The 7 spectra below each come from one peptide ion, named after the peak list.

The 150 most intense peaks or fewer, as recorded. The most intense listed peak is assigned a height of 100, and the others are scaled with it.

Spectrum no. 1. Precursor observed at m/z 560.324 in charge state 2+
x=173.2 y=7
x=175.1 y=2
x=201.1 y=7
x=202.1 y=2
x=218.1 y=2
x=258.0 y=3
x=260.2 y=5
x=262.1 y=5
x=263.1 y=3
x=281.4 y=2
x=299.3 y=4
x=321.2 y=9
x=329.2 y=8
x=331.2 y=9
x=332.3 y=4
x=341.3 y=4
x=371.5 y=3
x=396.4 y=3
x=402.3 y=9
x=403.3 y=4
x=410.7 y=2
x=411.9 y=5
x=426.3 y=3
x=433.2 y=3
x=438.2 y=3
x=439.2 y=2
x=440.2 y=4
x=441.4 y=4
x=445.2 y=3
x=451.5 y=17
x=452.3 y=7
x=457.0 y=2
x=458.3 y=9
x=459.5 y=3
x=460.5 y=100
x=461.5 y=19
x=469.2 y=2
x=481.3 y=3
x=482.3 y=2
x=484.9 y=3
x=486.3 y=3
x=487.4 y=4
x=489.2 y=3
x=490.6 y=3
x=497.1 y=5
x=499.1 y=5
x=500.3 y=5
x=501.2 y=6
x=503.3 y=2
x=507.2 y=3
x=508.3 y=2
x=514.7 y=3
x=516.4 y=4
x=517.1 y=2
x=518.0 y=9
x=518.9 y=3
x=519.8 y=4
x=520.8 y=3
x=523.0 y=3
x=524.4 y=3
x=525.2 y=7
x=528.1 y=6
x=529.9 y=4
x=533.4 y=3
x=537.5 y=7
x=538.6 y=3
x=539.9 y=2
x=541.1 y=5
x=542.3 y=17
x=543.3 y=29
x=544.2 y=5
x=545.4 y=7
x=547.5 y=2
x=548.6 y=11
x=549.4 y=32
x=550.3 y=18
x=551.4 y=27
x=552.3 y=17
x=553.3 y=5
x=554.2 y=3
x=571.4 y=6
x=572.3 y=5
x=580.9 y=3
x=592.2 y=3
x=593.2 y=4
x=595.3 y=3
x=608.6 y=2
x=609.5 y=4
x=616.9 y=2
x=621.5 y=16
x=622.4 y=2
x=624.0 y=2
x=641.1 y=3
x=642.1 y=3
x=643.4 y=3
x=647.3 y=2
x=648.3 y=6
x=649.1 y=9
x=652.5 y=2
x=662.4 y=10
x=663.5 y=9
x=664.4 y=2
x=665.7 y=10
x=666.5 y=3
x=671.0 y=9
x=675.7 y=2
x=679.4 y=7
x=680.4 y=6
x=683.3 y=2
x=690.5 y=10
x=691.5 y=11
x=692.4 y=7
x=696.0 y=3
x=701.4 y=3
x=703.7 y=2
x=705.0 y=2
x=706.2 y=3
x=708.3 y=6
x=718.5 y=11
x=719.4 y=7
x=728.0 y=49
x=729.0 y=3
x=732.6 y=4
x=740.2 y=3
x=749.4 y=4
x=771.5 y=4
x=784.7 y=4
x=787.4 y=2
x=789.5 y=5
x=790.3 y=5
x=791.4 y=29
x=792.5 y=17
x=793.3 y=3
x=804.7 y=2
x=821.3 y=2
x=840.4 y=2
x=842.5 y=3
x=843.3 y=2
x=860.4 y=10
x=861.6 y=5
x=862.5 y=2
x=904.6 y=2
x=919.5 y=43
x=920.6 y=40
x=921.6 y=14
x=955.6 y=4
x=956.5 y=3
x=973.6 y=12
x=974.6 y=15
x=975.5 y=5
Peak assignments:
173.2 a2
201.1 b2
260.2 y2
329.2 b3
331.2 y3
402.3 y4
451.5 y8-18(2+)
458.3 b4
459.5 b4 iso1
460.5 y8(2+)
549.4 y5
551.4 precursor-18(2+)
571.4 b5
662.4 y6
701.4 b6-17
718.5 b6
719.4 b6 iso1
789.5 b7
791.4 y7
792.5 y7 iso1
842.5 b8-18
843.3 b8-18 iso1
860.4 b8
861.6 b8 iso1
919.5 y8
955.6 b9-18
973.6 b9
Peptide call: SIQELFAAIK
Probability correct: 99%
Not ruled out: nothing close

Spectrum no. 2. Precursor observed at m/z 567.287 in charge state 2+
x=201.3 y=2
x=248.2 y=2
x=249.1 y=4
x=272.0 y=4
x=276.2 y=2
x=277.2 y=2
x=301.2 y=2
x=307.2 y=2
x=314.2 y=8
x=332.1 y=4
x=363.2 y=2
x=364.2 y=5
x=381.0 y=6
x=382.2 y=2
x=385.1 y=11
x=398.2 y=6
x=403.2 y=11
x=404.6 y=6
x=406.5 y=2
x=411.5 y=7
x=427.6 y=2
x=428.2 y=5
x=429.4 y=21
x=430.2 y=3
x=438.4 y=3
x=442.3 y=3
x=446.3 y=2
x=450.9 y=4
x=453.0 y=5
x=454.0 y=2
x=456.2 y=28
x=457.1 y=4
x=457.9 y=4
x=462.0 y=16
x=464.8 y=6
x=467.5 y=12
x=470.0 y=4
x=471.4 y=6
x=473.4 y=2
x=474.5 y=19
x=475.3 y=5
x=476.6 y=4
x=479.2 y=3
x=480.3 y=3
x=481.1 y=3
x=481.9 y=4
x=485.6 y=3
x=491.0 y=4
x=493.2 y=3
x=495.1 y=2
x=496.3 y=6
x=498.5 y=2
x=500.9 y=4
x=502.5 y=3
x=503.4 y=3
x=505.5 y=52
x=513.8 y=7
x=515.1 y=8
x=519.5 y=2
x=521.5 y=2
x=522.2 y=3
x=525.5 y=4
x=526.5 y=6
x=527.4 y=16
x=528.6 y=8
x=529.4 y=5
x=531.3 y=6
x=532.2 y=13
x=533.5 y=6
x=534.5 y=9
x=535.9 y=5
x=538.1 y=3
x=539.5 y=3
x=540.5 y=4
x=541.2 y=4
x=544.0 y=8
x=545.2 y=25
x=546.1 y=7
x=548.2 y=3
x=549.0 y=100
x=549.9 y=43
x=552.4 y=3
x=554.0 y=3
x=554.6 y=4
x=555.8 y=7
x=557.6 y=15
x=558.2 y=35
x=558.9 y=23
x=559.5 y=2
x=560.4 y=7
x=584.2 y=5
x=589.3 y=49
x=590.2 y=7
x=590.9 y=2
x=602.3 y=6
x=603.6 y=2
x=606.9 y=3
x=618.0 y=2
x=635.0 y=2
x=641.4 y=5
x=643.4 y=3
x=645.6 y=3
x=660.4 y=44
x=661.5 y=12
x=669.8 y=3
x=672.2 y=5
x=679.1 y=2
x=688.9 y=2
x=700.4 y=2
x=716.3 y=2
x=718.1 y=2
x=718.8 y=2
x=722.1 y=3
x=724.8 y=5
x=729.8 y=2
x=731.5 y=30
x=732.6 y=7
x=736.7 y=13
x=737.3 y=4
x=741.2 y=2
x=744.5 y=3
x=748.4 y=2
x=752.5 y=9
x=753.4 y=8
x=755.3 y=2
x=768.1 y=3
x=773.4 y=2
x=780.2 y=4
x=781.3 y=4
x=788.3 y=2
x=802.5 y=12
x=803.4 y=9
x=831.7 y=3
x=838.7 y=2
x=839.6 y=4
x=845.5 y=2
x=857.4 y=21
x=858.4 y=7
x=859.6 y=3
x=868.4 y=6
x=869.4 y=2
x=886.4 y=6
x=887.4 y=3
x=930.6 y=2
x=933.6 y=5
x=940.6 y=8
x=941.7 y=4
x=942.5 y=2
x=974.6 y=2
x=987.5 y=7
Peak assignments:
248.2 y2
314.2 b3-18
332.1 b3
385.1 b4-18
403.2 b4
456.2 b5-18
457.1 b5-18 iso1
467.5 y10(2+)
475.3 y4
532.2 y5
545.2 b6
546.1 b6 iso1
558.2 precursor-18(2+)
584.2 b7-18
589.3 y6
590.2 y6 iso1
602.3 b7
660.4 y7
661.5 y7 iso1
731.5 y8
732.6 y8 iso1
755.3 b9-18
802.5 y9
868.4 b10-18
886.4 b10
887.4 b10 iso1
933.6 y10
987.5 b11
Peptide call: EAMAAAGGNITK
Probability correct: 99%
Not ruled out: nothing close

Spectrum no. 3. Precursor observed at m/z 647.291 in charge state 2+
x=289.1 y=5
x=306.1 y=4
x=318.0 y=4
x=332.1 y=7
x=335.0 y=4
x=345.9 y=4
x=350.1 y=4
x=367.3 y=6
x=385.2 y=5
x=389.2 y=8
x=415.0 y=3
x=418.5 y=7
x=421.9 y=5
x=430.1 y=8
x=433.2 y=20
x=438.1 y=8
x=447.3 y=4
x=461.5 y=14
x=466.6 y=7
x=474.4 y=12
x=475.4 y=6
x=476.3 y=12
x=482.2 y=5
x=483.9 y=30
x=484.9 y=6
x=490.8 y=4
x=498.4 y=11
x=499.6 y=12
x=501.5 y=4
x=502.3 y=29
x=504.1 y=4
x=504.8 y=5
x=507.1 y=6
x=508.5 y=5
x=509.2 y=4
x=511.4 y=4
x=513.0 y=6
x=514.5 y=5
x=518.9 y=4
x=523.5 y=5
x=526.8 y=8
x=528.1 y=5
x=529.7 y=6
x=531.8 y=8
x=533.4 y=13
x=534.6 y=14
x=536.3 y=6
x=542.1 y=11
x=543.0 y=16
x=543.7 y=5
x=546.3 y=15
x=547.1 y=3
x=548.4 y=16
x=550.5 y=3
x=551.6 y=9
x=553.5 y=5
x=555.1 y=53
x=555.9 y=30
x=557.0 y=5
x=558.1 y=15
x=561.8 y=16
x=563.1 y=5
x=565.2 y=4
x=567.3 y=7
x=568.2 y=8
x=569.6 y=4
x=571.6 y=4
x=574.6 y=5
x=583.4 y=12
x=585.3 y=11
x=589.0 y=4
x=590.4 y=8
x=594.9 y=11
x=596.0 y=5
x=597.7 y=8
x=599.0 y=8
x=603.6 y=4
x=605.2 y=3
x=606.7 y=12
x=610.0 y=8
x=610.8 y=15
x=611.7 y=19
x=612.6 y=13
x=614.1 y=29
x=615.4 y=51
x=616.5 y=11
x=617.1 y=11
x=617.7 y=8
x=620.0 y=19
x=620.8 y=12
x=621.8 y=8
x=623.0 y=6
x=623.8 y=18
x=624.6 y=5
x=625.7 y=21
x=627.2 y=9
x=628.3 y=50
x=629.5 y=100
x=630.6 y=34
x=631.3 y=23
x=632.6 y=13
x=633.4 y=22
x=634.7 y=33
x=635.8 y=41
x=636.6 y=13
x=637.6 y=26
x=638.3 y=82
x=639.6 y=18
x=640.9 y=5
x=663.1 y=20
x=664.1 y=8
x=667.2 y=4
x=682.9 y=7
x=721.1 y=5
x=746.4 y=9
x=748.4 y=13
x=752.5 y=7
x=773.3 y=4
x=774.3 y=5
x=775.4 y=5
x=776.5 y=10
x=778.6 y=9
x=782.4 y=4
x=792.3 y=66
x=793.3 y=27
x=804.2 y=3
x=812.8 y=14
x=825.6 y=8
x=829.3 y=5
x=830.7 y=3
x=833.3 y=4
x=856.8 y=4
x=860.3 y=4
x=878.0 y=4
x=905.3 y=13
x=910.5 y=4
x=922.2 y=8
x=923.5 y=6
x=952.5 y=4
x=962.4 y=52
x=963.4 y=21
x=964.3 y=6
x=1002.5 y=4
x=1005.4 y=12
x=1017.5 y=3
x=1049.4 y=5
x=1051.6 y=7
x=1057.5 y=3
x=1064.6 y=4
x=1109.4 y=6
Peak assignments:
289.1 y2
389.2 b4
433.2 y4
502.3 b5
555.1 y10(2+)
631.3 b6
638.3 precursor-18(2+)
663.1 y6
664.1 y6 iso1
746.4 b7
774.3 y7-18
792.3 y7
793.3 y7 iso1
905.3 y8
962.4 y9
963.4 y9 iso1
1005.4 b10
1109.4 y10
Peptide call: ALM(ox)GIEDDGSNR
Probability correct: 99%
Not ruled out: nothing close

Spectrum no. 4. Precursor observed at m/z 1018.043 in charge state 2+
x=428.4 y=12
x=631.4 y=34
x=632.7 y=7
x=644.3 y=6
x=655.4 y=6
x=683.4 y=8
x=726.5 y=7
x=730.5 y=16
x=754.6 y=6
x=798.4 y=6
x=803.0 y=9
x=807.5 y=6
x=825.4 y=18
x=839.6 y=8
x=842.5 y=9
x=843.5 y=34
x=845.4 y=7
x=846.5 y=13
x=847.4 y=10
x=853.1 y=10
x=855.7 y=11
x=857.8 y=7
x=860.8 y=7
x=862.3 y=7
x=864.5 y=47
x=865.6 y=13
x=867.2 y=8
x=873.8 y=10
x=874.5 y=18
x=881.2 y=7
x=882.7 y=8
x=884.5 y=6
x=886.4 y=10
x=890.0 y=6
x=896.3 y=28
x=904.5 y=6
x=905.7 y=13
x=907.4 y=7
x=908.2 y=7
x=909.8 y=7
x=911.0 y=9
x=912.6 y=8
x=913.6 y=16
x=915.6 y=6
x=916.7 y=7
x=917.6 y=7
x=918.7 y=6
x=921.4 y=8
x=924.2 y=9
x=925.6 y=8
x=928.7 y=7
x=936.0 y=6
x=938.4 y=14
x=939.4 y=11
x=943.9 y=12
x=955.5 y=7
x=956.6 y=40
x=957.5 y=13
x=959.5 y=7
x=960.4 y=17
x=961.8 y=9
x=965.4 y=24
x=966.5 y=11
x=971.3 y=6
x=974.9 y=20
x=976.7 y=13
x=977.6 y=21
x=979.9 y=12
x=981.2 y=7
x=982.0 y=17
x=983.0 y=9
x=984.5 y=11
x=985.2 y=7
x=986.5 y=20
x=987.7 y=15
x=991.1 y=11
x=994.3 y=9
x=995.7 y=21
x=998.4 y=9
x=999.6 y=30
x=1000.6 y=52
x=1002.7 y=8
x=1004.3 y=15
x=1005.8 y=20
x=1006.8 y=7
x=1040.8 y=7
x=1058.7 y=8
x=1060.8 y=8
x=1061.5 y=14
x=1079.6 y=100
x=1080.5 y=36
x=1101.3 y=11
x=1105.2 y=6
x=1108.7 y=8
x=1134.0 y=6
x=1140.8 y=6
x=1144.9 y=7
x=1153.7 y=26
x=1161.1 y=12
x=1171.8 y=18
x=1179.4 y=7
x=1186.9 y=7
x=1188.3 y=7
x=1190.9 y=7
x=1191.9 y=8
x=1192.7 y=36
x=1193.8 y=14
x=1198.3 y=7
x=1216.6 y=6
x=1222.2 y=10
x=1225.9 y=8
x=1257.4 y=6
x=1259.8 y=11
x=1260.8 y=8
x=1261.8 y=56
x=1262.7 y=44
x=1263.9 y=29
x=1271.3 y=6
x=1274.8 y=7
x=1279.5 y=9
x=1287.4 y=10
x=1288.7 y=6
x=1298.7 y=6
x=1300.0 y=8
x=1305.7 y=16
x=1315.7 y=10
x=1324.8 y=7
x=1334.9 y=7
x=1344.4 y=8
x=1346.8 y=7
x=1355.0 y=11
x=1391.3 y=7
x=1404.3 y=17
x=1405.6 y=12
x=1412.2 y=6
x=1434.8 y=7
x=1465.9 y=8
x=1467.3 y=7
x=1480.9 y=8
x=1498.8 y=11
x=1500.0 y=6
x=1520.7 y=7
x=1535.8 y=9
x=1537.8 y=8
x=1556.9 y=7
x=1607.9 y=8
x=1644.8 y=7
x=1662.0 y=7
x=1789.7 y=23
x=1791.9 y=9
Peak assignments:
730.5 b7
825.4 b8-18
843.5 b8
846.5 y7-18
864.5 y7
865.6 y7 iso1
938.4 b9-18
956.6 b9
957.5 b9 iso1
961.8 y18(2+)
965.4 y8
966.5 y8 iso1
1079.6 y10
1080.5 y10 iso1
1153.7 b12-18
1171.8 b12
1192.7 y11
1193.8 y11 iso1
1288.7 y12-17
1305.7 y12
1434.8 y13
1498.8 b15
1535.8 y14
1662.0 b16
Peptide call: IASDITELIGGTPMVYLNK
Probability correct: 99%
Not ruled out: nothing close

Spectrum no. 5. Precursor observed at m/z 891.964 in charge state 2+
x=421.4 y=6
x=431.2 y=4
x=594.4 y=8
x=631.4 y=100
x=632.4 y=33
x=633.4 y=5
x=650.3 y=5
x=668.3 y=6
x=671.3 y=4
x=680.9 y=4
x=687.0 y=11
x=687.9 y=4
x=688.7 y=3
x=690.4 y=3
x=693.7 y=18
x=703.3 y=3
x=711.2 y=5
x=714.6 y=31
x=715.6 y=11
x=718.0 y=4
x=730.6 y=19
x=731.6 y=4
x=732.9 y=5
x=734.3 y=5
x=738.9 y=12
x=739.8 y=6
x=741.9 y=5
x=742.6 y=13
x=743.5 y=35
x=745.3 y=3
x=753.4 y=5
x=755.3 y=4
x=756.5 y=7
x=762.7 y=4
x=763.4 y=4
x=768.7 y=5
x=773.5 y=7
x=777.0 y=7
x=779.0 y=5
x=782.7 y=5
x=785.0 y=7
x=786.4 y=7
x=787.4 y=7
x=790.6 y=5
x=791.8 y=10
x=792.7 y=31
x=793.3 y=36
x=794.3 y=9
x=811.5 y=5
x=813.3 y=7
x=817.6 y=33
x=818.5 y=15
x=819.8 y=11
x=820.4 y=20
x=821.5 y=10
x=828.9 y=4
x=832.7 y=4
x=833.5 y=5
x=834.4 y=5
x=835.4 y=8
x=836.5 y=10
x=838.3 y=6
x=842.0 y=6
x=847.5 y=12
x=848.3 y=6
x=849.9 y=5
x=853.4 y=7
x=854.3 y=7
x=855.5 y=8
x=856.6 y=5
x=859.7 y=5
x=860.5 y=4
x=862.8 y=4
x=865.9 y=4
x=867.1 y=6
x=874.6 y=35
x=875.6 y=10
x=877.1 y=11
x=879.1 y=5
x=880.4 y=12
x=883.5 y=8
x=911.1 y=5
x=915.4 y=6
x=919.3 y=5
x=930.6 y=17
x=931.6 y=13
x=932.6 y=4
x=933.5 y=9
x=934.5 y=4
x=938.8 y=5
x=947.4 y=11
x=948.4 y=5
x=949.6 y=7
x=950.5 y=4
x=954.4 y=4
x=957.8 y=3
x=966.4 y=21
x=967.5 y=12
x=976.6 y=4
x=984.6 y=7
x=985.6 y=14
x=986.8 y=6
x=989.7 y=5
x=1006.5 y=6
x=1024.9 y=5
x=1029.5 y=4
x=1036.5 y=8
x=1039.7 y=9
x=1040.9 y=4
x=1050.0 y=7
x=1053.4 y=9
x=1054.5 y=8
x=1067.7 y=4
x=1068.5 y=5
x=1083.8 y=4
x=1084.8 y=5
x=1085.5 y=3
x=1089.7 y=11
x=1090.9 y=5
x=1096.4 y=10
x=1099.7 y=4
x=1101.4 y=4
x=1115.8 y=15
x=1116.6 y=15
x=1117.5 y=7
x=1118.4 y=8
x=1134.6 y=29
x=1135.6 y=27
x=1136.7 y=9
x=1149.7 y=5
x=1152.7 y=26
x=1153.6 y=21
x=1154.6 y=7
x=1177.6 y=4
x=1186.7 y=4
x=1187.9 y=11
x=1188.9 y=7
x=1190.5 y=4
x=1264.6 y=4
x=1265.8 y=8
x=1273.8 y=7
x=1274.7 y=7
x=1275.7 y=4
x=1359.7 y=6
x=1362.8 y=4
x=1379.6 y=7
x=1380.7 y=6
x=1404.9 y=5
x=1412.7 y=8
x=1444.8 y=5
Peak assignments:
421.4 y3
631.4 y5
632.4 y5 iso1
650.3 b6-18
668.3 b6
730.6 y6
731.6 y6 iso1
817.6 y7
818.5 y7 iso1
835.4 b8-18
836.5 b8-17
853.4 b8
930.6 y8
949.6 b9-17
950.5 b9-17 iso1
966.4 b9
967.5 b9 iso1
1036.5 b10-17
1053.4 b10
1115.8 y10
1134.6 b11-18
1152.7 b11
1153.6 b11 iso1
1186.7 y11
1273.8 y12
1362.8 b13
1404.9 y13
1444.8 b14-17
Peptide call: TNYMSAGQISVPIVFR
Probability correct: 90%
Not ruled out: nothing close

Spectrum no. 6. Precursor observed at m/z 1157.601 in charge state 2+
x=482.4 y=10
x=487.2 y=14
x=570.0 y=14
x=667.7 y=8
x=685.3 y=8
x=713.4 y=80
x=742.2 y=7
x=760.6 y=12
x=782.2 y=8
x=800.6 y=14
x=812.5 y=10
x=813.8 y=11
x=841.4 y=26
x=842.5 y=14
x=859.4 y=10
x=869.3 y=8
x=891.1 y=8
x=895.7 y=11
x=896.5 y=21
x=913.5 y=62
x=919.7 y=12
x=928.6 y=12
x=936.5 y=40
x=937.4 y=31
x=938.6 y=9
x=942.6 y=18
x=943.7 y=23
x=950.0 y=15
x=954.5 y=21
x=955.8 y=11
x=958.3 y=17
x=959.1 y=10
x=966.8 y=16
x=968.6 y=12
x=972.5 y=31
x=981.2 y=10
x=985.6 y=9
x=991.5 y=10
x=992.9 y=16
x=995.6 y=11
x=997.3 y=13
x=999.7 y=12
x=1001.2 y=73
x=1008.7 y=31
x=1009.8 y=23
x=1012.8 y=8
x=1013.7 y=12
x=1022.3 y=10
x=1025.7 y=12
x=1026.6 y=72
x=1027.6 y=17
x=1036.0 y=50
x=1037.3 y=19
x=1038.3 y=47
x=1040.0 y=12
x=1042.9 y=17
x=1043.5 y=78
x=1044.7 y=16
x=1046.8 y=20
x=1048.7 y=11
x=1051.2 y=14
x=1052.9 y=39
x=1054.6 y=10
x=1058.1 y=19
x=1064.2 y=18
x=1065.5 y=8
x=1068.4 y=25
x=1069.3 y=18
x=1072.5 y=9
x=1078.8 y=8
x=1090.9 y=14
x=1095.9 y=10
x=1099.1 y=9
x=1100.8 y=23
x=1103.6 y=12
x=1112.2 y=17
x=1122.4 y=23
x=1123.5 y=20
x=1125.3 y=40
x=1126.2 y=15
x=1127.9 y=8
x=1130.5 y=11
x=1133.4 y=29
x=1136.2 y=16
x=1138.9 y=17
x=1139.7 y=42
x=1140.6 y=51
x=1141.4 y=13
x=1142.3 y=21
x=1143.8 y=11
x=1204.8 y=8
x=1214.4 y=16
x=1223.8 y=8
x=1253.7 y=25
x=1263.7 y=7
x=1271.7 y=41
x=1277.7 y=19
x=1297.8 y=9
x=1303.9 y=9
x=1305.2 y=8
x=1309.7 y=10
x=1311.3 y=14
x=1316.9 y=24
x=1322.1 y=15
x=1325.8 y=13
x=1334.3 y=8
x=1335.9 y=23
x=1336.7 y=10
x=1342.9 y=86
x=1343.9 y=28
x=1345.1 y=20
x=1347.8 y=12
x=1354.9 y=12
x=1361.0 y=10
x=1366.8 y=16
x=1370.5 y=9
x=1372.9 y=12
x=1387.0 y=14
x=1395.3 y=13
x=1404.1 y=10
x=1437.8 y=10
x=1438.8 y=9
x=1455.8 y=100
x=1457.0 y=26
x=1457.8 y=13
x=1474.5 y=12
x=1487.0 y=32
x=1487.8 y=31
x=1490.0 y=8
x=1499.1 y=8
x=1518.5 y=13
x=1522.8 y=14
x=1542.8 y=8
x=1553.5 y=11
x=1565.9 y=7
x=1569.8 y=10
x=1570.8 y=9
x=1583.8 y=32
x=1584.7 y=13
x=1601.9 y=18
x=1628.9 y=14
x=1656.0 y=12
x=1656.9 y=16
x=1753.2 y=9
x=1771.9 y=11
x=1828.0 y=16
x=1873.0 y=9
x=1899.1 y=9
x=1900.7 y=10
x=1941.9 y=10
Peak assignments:
713.4 y6
742.2 b8-18
841.4 y7
842.5 y7 iso1
859.4 b9
942.6 y8
950.0 y17(2+)
954.5 b10-18
972.5 b10
1026.6 y9-17
1027.6 y9-17 iso1
1043.5 y9
1044.7 y9 iso1
1140.6 b11-18
1141.4 b11-18 iso1
1271.7 b12
1342.9 y11
1343.9 y11 iso1
1455.8 y12
1457.0 y12 iso1
1583.8 b15-18
1601.9 b15
1656.0 y14
1899.1 y17
1941.9 b18
Peptide call: TADQGADTVIWLTTQPNELLK
Probability correct: 98%
Not ruled out: nothing close

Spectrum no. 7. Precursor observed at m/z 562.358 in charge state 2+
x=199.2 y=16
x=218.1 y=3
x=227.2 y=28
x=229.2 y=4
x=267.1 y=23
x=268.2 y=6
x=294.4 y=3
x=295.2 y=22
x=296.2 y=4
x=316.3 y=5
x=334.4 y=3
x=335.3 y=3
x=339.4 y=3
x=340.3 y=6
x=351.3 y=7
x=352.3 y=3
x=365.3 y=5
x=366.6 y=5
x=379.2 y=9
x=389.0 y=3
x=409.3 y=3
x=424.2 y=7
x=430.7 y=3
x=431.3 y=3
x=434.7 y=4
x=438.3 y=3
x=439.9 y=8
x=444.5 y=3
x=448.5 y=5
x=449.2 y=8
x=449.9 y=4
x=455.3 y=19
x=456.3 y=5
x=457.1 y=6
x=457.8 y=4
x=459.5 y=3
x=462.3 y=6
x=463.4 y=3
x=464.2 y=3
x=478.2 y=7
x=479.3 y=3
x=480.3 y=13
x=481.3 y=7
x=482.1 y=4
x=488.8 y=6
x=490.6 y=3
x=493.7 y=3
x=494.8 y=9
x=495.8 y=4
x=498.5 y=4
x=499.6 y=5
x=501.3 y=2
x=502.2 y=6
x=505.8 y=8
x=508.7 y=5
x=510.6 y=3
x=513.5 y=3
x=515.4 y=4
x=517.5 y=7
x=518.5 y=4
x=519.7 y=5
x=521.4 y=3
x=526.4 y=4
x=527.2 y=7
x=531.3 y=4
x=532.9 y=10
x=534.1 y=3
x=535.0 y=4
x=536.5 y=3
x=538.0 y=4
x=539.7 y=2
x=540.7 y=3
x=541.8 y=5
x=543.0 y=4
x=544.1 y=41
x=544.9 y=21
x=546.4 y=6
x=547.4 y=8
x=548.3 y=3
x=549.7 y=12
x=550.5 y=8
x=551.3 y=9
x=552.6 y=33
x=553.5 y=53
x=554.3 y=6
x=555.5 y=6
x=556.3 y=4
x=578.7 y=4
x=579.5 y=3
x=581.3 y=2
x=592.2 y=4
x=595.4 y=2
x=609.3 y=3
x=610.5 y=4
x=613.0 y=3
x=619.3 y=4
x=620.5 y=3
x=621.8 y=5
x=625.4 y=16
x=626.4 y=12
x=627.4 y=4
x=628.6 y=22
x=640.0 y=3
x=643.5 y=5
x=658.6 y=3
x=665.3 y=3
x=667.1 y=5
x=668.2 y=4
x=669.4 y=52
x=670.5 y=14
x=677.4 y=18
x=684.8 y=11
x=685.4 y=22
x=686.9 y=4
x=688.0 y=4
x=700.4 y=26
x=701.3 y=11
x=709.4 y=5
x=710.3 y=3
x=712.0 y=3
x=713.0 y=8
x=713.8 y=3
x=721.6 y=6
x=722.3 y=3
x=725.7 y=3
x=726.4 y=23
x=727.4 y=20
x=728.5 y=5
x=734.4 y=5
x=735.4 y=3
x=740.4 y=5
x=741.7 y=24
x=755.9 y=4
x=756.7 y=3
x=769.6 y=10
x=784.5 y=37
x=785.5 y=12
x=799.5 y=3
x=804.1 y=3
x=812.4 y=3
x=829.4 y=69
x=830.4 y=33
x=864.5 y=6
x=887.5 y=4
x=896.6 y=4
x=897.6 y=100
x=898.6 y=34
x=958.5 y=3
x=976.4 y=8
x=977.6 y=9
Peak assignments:
199.2 a2
227.2 b2
340.3 b3
449.2 y8(2+)
455.3 b4
456.3 b4 iso1
553.5 precursor-18(2+)
669.4 y6
670.5 y6 iso1
784.5 y7
785.5 y7 iso1
864.5 b8
897.6 y8
898.6 y8 iso1
977.6 b9
Peptide call: LLLDPLAQLK
Probability correct: 99%
Not ruled out: nothing close

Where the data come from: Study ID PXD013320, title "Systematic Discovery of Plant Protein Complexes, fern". Organism(s): Ceratopteris richardii. Native protein complexes of fern (Ceratopteris richardii) frond extract were separated by size exclusion chromatography to profile co-fractionating proteins. Runs are consecutive fractions of a single separation, with no treatment comparison. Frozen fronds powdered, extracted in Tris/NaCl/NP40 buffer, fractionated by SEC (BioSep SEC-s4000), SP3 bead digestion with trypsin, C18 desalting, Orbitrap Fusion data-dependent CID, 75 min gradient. The peptides come from proteins digested with trypsin. Instrument: Orbitrap Fusion. Low-resolution MS/MS; allow 0.5 m/z on fragment masses.